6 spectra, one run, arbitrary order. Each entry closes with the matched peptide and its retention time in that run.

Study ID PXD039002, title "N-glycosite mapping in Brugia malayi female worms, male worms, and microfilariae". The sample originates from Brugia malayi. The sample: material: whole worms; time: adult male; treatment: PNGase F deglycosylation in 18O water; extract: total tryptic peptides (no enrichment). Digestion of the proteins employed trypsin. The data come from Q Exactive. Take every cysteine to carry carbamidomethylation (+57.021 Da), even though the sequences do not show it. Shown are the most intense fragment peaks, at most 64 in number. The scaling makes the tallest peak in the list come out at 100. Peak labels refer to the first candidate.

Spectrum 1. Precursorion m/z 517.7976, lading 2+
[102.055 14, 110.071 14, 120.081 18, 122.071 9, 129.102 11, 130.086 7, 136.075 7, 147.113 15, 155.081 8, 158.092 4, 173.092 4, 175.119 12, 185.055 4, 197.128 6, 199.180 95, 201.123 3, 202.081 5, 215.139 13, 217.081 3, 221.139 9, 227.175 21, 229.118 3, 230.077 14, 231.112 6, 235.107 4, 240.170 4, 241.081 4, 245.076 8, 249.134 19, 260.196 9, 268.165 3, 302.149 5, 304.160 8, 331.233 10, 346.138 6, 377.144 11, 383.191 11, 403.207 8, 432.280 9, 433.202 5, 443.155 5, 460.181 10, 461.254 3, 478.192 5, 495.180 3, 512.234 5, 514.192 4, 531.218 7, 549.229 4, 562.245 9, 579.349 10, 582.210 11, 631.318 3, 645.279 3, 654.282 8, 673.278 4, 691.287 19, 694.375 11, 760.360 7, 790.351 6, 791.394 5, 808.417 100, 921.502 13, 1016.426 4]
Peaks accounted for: {"147.113": "y1", "260.196": "y2", "331.233": "y3", "432.280": "y4", "579.349": "y5", "694.375": "y6", "808.417": "y7", "921.502": "y8", "461.254": "y8 2+", "227.175": "b2", "129.102": "y1-H2O", "130.086": "y1-NH3", "791.394": "y7-NH3", "199.180": "a2", "155.081": "int. TA-H2O", "173.092": "int. TA", "202.081": "int. ND-CO", "230.077": "int. ND", "377.144": "int. NDF", "478.192": "int. NDFT", "120.081": "imm. F"}
Shortlist:
  LINDFTALK	very strong, 99%
RT (min): 134.7

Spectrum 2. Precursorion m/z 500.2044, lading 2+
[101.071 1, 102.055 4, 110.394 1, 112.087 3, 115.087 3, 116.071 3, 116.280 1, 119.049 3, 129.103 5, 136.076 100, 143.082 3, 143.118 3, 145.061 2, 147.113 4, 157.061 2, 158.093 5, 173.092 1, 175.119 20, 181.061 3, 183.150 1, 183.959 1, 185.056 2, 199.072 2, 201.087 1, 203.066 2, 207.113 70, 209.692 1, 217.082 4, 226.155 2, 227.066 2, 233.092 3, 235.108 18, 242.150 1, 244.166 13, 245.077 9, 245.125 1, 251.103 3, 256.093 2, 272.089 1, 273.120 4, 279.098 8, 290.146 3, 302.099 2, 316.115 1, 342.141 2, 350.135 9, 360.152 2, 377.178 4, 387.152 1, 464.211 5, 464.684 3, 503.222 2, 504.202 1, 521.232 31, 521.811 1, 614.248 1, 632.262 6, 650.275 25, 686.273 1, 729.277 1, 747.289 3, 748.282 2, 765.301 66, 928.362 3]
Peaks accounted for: {"175.119": "y1", "290.146": "y2", "377.178": "y3", "464.211": "y4", "521.232": "y5", "650.275": "y6", "765.301": "y7", "928.362": "y8", "464.684": "y8 2+", "235.108": "b2", "350.135": "b3", "158.093": "y1-NH3", "273.120": "y2-NH3", "360.152": "y3-NH3", "503.222": "y5-H2O", "504.202": "y5-NH3", "632.262": "y6-H2O", "747.289": "y7-H2O", "748.282": "y7-NH3", "207.113": "a2", "145.061": "int. GS", "185.056": "int. SD-H2O", "203.066": "int. SD", "217.082": "int. DE-CO", "227.066": "int. DE-H2O", "245.077": "int. DE", "251.103": "int. YD-CO", "279.098": "int. YD", "302.099": "int. DEG", "102.055": "imm. E", "112.087": "imm. R-NH3", "136.076": "imm. Y"}
Shortlist:
  AYDEGSSDR	very strong, 99%
RT (min): 13.6

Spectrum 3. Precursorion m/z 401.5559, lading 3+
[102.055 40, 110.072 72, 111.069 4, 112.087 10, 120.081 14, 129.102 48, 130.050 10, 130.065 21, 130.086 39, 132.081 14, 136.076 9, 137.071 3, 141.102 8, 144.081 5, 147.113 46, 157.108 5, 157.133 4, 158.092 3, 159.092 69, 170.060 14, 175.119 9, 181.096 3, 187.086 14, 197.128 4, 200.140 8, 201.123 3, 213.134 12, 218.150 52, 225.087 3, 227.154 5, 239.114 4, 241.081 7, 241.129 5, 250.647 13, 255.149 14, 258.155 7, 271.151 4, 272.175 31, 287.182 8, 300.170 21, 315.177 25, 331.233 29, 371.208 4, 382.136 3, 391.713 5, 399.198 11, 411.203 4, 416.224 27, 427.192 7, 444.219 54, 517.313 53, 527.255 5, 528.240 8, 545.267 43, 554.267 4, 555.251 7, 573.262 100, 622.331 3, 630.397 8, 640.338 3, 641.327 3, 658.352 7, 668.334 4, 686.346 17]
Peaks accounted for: {"147.113": "y1", "218.150": "y2", "331.233": "y3", "517.313": "y4", "630.397": "y5", "258.155": "b2", "315.177": "b3", "158.092": "b3 2+", "444.219": "b4", "573.262": "b5", "686.346": "b6", "129.102": "y1-H2O", "130.086": "y1-NH3", "200.140": "y2-H2O", "201.123": "y2-NH3", "250.647": "y4-NH3 2+", "241.129": "b2-NH3", "427.192": "b4-NH3", "555.251": "b5-H2O", "668.334": "b6-H2O", "287.182": "a3", "416.224": "a4", "545.267": "a5", "658.352": "a6", "272.175": "int. IW-CO", "300.170": "int. IW", "371.208": "int. WLA", "102.055": "imm. E", "112.087": "imm. R-NH3", "159.092": "imm. W"}
Shortlist:
  RTGEEIWLAK	very strong, 99%
RT (min): 145.7

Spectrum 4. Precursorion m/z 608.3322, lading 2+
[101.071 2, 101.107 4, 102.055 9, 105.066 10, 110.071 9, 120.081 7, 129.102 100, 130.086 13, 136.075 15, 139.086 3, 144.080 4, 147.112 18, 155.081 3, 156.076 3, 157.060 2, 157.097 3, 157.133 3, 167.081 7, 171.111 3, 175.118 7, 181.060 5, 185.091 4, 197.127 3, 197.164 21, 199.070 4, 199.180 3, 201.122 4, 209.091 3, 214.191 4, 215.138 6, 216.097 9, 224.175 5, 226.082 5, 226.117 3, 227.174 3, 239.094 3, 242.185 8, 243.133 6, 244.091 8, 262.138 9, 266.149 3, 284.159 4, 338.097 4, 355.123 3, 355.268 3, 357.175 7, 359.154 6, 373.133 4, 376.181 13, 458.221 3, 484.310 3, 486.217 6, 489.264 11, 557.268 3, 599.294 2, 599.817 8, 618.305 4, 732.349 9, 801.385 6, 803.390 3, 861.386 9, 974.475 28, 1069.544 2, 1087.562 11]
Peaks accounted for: {"147.112": "y1", "262.138": "y2", "376.181": "y3", "489.264": "y4", "618.305": "y5", "732.349": "y6", "861.386": "y7", "974.475": "y8", "1087.562": "y9", "242.185": "b2", "355.268": "b3", "484.310": "b4", "1069.544": "b9", "129.102": "y1-H2O", "130.086": "y1-NH3", "359.154": "y3-NH3", "224.175": "b2-H2O", "101.107": "a1", "214.191": "a2", "599.817": "precursor-NH3 2+", "355.123": "int. ENE-H2O", "357.175": "int. LEN", "373.133": "int. ENE", "486.217": "int. LENE", "102.055": "imm. E"}
Shortlist:
  KILENELNDK	very strong, 99%
RT (min): 136.9

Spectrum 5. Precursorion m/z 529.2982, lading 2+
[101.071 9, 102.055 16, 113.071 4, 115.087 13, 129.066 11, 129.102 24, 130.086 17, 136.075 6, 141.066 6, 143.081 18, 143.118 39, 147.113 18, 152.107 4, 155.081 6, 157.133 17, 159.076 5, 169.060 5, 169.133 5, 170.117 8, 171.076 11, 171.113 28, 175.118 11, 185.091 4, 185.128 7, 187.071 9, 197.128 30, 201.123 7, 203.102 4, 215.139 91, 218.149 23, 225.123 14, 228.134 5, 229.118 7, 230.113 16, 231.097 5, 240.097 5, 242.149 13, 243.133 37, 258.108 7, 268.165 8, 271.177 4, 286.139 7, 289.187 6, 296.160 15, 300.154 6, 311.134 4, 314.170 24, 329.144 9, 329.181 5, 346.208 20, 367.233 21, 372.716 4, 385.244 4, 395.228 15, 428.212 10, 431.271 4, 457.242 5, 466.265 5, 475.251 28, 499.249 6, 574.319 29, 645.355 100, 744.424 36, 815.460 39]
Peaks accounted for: {"147.113": "y1", "218.149": "y2", "289.187": "y3", "346.208": "y4", "475.251": "y5", "574.319": "y6", "645.355": "y7", "744.424": "y8", "372.716": "y8 2+", "815.460": "y9", "243.133": "b2", "314.170": "b3", "129.102": "y1-H2O", "130.086": "y1-NH3", "201.123": "y2-NH3", "271.177": "y3-H2O", "329.181": "y4-NH3", "457.242": "y5-H2O", "225.123": "b2-H2O", "296.160": "b3-H2O", "395.228": "b4-H2O", "466.265": "b5-H2O", "102.055": "a1", "215.139": "a2", "101.071": "int. GA-CO", "115.087": "int. AA-CO", "129.066": "int. GA", "143.081": "int. AA", "143.118": "int. AV-CO", "157.133": "int. LA-CO", "159.076": "int. EG-CO", "169.060": "int. EG-H2O", "171.113": "int. AV", "185.128": "int. LA", "187.071": "int. EG", "229.118": "int. VE", "240.097": "int. EGA-H2O", "242.149": "int. AVA", "258.108": "int. EGA", "286.139": "int. VEG", "300.154": "int. AVE", "329.144": "int. EGAA"}
Shortlist:
  ELAVAVEGAAK	very strong, 99%
RT (min): 116.6

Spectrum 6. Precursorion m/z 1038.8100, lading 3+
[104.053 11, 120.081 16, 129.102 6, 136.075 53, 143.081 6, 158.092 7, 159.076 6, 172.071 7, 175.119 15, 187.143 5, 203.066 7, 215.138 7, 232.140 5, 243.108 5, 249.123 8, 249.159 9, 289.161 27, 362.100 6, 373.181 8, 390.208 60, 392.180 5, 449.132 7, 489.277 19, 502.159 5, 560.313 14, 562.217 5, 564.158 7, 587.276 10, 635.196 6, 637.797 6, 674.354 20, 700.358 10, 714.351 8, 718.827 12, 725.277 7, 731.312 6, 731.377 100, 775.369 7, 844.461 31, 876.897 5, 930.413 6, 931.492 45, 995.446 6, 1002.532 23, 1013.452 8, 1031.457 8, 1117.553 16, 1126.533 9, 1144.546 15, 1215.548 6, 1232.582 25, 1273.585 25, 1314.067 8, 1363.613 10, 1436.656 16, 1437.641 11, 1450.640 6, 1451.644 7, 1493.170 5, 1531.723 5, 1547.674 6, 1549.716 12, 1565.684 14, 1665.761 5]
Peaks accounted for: {"175.119": "y1", "232.140": "y2", "289.161": "y3", "390.208": "y4", "489.277": "y5", "560.313": "y6", "674.354": "y7", "731.377": "y8", "844.461": "y9", "931.492": "y10", "1002.532": "y11", "1117.553": "y12", "1232.582": "y13", "1363.613": "y14", "1450.640": "y15", "1565.684": "y16", "215.138": "b2", "587.276": "b7", "700.358": "b8", "930.413": "b10", "1031.457": "b11", "1144.546": "b12", "1273.585": "b13", "1436.656": "b14", "158.092": "y1-NH3", "373.181": "y4-NH3", "714.351": "y8-NH3", "1215.548": "y13-NH3", "1547.674": "y16-H2O", "1013.452": "b11-H2O", "1126.533": "b12-H2O", "1531.723": "b15-H2O", "187.143": "a2", "159.076": "int. TG", "172.071": "int. GN", "203.066": "int. DS", "243.108": "int. GNA", "362.100": "int. MDD", "392.180": "int. YID", "449.132": "int. DSMD", "104.053": "imm. M", "136.075": "imm. Y", "1451.644": "y15 13C"}
Shortlist:
  ITGSGGNIDDTIEYIDSMDDASLGNAVTGGR	very strong, 99%
RT (min): 151.5